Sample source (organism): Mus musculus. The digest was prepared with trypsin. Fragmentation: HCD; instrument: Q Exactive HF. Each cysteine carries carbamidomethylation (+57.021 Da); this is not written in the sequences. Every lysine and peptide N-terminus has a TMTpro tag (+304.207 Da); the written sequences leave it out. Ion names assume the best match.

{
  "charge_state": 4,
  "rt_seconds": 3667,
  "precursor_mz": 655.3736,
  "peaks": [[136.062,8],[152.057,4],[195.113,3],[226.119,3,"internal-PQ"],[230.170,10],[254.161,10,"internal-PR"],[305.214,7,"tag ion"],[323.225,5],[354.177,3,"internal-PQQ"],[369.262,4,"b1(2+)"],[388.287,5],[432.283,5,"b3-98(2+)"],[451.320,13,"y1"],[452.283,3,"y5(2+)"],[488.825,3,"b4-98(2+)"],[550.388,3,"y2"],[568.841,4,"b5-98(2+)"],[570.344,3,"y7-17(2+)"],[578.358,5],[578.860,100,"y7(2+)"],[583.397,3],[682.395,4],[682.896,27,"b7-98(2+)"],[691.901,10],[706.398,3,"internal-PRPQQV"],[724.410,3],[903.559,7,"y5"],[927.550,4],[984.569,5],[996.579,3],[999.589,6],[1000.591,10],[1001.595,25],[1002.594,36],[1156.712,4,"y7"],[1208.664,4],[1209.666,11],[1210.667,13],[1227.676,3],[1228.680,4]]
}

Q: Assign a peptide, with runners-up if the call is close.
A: KGS[Phospho]LCLDPRPQQVK (prob. 0.99)

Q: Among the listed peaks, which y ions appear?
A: y1, y2, y5 and y7.

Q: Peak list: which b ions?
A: b1.

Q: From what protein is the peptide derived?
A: RIPOR family member 3 (Ripor3, A1L3T7), residues 62 to 75.